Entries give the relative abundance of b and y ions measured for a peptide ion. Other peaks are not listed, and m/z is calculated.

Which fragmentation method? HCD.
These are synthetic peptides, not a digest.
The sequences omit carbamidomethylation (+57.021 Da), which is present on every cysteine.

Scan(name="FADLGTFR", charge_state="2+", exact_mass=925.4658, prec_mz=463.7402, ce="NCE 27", peaks=[(175.119,20,"y1+"),(219.113,280,"b2+"),(322.187,20,"y2+"),(334.140,340,"b3+"),(423.235,50,"y3+"),(447.224,10,"b4+"),(480.257,490,"y4+"),(593.341,310,"y5+"),(708.367,999,"y6+"),(779.405,360,"y7+")])

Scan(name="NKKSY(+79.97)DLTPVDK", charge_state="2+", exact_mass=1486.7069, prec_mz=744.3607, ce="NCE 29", peaks=[(147.113,360,"y1+"),(243.145,240,"b2+"),(262.140,440,"y2+"),(371.240,80,"b3+"),(458.261,999,"y4+"),(559.309,170,"y5+"),(564.260,50,"b9++"),(623.292,320,"y10++"),(671.308,290,"b11++"),(672.393,170,"y6+"),(687.339,270,"y11++"),(816.329,150,"b6+"),(929.413,90,"b7+"),(1030.449,859,"y8+"),(1117.481,490,"y9+"),(1226.582,190,"b10+"),(1245.576,490,"y10+"),(1341.609,190,"b11+")])

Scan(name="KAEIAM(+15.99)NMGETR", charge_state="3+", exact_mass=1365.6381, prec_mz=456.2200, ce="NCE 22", peaks=[(276.167,150,"y2+"),(297.139,30,"y5++"),(329.182,20,"b3+"),(330.673,130,"b6++"),(387.694,230,"b7++"),(405.209,90,"y3+"),(427.678,40,"y7++"),(442.266,90,"b4+"),(453.215,70,"b8++"),(462.231,999,"y4+"),(513.303,220,"b5+"),(593.271,90,"y5+"),(660.339,140,"b6+"),(707.314,140,"y6+"),(774.381,410,"b7+")])

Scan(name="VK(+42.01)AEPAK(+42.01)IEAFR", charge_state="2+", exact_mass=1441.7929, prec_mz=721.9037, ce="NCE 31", peaks=[(175.119,30,"y1+"),(270.181,440,"b2+"),(322.187,20,"y2+"),(341.218,250,"b3+"),(393.224,50,"y3+"),(470.261,80,"b4+"),(487.277,90,"y8++"),(522.267,60,"y4+"),(635.351,70,"y5+"),(672.370,20,"y11++"),(805.457,40,"y6+"),(876.494,50,"y7+"),(973.547,999,"y8+"),(1102.589,270,"y9+"),(1173.626,799,"y10+")])

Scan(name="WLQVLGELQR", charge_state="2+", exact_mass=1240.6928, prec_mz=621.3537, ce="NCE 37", peaks=[(175.119,250,"y1+"),(300.171,310,"b2+"),(303.178,50,"y2+"),(358.208,20,"y6++"),(416.262,230,"y3+"),(428.229,250,"b3+"),(527.298,60,"b4+"),(545.304,100,"y4+"),(602.326,819,"y5+"),(715.410,899,"y6+"),(814.478,829,"y7+"),(942.537,999,"y8+"),(1055.621,320,"y9+")])

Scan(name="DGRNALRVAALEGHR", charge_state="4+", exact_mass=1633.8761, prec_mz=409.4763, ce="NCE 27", peaks=[(156.593,30,"y2++"),(175.119,130,"y1+"),(185.103,120,"y3++"),(249.625,30,"y4++"),(306.167,30,"y5++"),(312.178,70,"y2+"),(318.514,30,"b9+++"),(342.193,10,"b10+++"),(369.199,440,"y3+"),(392.215,20,"b7++"),(441.749,10,"b8++"),(477.267,190,"b9++"),(498.242,320,"y4+"),(507.290,10,"y14+++"),(512.786,999,"b10++"),(569.328,569,"b11++"),(611.326,20,"y5+"),(633.849,100,"b12++"),(662.360,30,"b13++")])

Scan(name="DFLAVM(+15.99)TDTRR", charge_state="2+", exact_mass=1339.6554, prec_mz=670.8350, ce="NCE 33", peaks=[(175.119,584,"y1+"),(263.103,999,"b2+"),(324.675,26,"y5++"),(331.220,39,"y2+"),(376.187,856,"b3+"),(398.193,39,"y6++"),(432.268,675,"y3+"),(447.224,714,"b4+"),(447.727,65,"y7++"),(483.245,130,"y8++"),(539.787,143,"y9++"),(546.292,182,"b5+"),(547.295,104,"y4+"),(613.322,791,"y10++"),(648.342,130,"y5+"),(693.328,26,"b6+"),(794.375,13,"b7+"),(795.378,78,"y6+"),(894.446,39,"y7+"),(965.483,52,"y8+"),(1166.551,78,"b10+")])

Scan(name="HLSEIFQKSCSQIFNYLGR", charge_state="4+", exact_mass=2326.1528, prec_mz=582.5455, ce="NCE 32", peaks=[(175.119,170,"y1+"),(232.140,180,"y2+"),(251.150,410,"b2+"),(345.224,260,"y3+"),(364.192,50,"b6++"),(385.203,50,"y6++"),(467.225,310,"b4+"),(508.288,410,"y4+"),(580.309,490,"b5+"),(607.298,50,"b15+++"),(615.800,80,"b10++"),(622.331,979,"y5+"),(629.306,190,"y10++"),(659.316,160,"b11++"),(723.346,210,"b12++"),(727.377,220,"b6+"),(769.399,999,"y6+"),(779.888,100,"b13++"),(855.436,270,"b7+"),(882.483,220,"y7+"),(1070.563,40,"b9+")])